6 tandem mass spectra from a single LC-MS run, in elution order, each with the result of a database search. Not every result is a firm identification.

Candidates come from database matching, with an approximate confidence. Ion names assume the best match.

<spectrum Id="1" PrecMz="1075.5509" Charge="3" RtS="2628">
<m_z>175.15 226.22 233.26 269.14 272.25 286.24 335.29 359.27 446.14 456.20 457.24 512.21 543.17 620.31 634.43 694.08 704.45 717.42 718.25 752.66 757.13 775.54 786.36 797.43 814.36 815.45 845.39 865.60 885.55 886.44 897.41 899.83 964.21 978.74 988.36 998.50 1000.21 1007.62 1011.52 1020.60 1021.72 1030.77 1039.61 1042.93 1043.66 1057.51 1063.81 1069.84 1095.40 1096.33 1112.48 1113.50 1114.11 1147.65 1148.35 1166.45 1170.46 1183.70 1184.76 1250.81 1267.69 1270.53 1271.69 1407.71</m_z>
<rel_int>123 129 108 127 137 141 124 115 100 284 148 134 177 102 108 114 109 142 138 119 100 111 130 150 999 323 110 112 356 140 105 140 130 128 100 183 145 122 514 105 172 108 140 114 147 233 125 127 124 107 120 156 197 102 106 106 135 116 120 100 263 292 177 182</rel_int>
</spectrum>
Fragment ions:
m/z 175.15: y1
m/z 269.14: b2-NH3
m/z 272.25: y2
m/z 286.24: b2
m/z 359.27: y7++
m/z 620.31: y6
m/z 634.43: b11++
m/z 704.45: y14++
m/z 717.42: y7
m/z 797.43: y8-NH3
m/z 814.36: y8
m/z 815.45: y8 M+1
m/z 865.60: b15++
m/z 885.55: y9
m/z 886.44: y9 M+1
m/z 998.50: y10
m/z 1039.61: b9
m/z 1112.48: y11
m/z 1113.50: b20++
m/z 1170.46: b21++
m/z 1183.70: y12
m/z 1267.69: b11
m/z 1270.53: y13
m/z 1271.69: y13 M+1
m/z 1407.71: y14
Likeliest peptide: ERPKPGFQVLDTTPYSHSANLAPPGPGHPR as its M+1 isotope
Chance of being right: 99%
Other possibilities: none
From protein: DENN domain-containing protein 4B (DENND4B, O75064)

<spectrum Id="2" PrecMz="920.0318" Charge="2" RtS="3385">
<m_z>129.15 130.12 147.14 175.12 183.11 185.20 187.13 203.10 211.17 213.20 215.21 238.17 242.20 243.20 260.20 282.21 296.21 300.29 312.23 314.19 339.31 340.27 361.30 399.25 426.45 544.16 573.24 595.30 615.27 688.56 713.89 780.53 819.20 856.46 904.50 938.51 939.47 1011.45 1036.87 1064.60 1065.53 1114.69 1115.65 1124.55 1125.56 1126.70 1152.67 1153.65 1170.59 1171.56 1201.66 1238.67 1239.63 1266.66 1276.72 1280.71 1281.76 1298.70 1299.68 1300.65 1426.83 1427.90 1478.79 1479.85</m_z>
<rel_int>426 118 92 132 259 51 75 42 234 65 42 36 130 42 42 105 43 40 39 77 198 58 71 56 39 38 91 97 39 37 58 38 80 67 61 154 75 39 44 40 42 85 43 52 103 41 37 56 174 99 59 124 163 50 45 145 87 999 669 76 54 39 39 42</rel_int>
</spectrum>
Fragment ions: nothing assigned
Likeliest peptide: unknown

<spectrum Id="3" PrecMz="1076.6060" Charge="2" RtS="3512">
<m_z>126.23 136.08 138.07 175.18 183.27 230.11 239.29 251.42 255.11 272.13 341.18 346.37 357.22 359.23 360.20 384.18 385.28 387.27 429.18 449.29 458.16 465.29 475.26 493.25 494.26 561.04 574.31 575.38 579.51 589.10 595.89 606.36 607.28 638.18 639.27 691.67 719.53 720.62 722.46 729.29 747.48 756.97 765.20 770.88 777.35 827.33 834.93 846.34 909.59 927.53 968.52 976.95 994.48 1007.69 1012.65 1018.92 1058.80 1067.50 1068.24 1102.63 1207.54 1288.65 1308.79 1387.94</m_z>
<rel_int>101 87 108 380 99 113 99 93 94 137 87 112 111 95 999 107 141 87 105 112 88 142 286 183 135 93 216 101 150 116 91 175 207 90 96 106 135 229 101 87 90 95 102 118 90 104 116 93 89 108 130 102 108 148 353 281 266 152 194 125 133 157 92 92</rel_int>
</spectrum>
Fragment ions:
m/z 175.18: y1
m/z 255.11: b2-NH3
m/z 272.13: b2
m/z 357.22: a3
m/z 360.20: y3
m/z 385.28: b3
m/z 465.29: b4-NH3
m/z 475.26: y4
m/z 574.31: y5
m/z 575.38: y5 M+1
m/z 747.48: b7-H2O
m/z 1012.65: y9-H2O
m/z 1067.50: precursor-H2O++
m/z 1288.65: y12
m/z 1308.79: a13
Likeliest peptide: DRLPLAVVGSNTIIEVN(deam)GKR
Chance of being right: 90%
Other possibilities: none
From protein: Septin-7 (SEPTIN7, Q16181)

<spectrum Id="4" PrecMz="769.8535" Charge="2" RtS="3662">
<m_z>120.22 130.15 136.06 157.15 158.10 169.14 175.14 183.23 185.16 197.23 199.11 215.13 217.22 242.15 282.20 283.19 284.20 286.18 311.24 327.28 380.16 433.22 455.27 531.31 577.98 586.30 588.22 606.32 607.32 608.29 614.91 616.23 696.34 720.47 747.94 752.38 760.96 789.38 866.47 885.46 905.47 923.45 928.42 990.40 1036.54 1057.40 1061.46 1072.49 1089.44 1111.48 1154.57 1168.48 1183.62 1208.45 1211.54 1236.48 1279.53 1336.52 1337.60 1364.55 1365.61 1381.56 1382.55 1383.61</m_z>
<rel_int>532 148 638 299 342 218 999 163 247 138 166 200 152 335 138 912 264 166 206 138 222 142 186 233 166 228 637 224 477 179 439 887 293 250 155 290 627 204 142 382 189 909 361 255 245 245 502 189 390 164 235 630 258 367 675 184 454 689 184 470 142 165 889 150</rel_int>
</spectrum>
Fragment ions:
m/z 136.06: immonium Y
m/z 157.15: y1-H2O
m/z 158.10: y1-NH3
m/z 175.14: y1
m/z 215.13: y2-NH3
m/z 283.19: a2
m/z 286.18: y3-NH3
m/z 311.24: b2
m/z 433.22: y4-NH3
m/z 531.31: y5-H2O
m/z 586.30: y11++
m/z 588.22: a5 or y6-H2O
m/z 606.32: y6
m/z 614.91: y12++
m/z 616.23: b5
m/z 696.34: y13++
m/z 752.38: y7-NH3 or b7-H2O
m/z 760.96: precursor-H2O++
m/z 866.47: y8
m/z 923.45: y9
m/z 990.40: b9
m/z 1057.40: y10-NH3
m/z 1089.44: b10
m/z 1154.57: y11-NH3
m/z 1211.54: y12-NH3
m/z 1236.48: b11
m/z 1364.55: b13
m/z 1365.61: b13 M+1
Likeliest peptide: FYGPEGPYGVFAGR, carrying a sodium ion in place of a proton (+21.982 Da) at an undetermined site
Chance of being right: 90%
Other possibilities: none
From protein: Membrane-associated progesterone receptor component 1 (PGRMC1, O00264)

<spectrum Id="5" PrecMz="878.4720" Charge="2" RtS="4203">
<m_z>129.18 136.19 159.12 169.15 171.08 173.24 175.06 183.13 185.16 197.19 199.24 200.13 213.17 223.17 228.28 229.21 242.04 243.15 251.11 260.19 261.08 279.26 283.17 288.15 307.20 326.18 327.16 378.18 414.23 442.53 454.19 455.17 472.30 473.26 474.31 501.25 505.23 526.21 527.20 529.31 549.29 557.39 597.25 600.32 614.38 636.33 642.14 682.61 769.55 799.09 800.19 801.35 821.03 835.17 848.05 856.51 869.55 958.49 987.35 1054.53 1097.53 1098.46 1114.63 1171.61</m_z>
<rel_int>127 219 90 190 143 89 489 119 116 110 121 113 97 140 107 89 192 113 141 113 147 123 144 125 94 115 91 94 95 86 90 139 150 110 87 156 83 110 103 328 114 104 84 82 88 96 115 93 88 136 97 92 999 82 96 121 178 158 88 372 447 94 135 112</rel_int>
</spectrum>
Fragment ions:
m/z 136.19: immonium Y
m/z 175.06: y1
m/z 251.11: a2
m/z 261.08: b2-H2O
m/z 279.26: b2
m/z 288.15: y2
m/z 501.25: a4
m/z 529.31: b4
m/z 557.39: y5
m/z 614.38: a5 or y11++
m/z 642.14: b5
m/z 769.55: y7
m/z 821.03: y14++
m/z 869.55: precursor-H2O++
m/z 987.35: b8
m/z 1097.53: y10-NH3
m/z 1098.46: y10-NH3 M+1
m/z 1114.63: y10
Likeliest peptide: DYLHLPPEIVPATLR and a sodium ion in place of a proton (+21.982 Da), position not fixed by the fragments
Chance of being right: 90%
Other possibilities: none
From protein: Small ribosomal subunit protein eS10 (RPS10, P46783)

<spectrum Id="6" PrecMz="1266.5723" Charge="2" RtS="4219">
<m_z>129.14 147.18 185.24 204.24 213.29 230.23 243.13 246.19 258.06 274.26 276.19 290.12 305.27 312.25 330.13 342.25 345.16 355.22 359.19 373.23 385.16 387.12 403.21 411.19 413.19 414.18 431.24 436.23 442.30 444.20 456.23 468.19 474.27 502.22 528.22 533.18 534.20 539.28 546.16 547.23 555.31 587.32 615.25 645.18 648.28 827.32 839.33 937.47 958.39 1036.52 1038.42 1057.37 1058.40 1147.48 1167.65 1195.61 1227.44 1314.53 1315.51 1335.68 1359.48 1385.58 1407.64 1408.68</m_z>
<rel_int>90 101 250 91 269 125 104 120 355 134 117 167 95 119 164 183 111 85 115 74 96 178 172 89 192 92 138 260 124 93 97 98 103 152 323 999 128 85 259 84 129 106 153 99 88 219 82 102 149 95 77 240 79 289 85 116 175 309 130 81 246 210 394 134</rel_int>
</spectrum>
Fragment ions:
m/z 129.14: y1-H2O
m/z 147.18: y1
m/z 185.24: a2
m/z 213.29: b2
m/z 258.06: y2-H2O
m/z 276.19: y2
m/z 342.25: b3
m/z 436.23: y3
m/z 474.27: a4
m/z 502.22: b4
m/z 533.18: y4
m/z 534.20: y4 M+1
m/z 587.32: a5
m/z 615.25: b5
m/z 648.28: y5
m/z 1359.48: y12
m/z 1407.64: b13
m/z 1408.68: b13 M+1
Likeliest peptide: VLEC(cam)LASGIVMPDGSGIYDPC(cam)EK with a sodium ion in place of a proton (+21.982 Da); the site is not settled
Chance of being right: 90%
Other possibilities: none
From protein: Interleukin enhancer-binding factor 3 (ILF3, Q12906)

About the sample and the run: The specimen is from Homo sapiens. The sample: run type: fraction series; strain: HCCLM3; material: cultured cells; health: hepatocellular carcinoma; medium: DMEM with 10% fetal bovine serum; extract: whole-cell lysate tryptic peptides, high-pH reversed-phase fractionated; fraction: 6. The sample was digested using trypsin. Run on Q Exactive HF, fragmented with HCD. The fragment scans are low resolution (about ±0.5 m/z).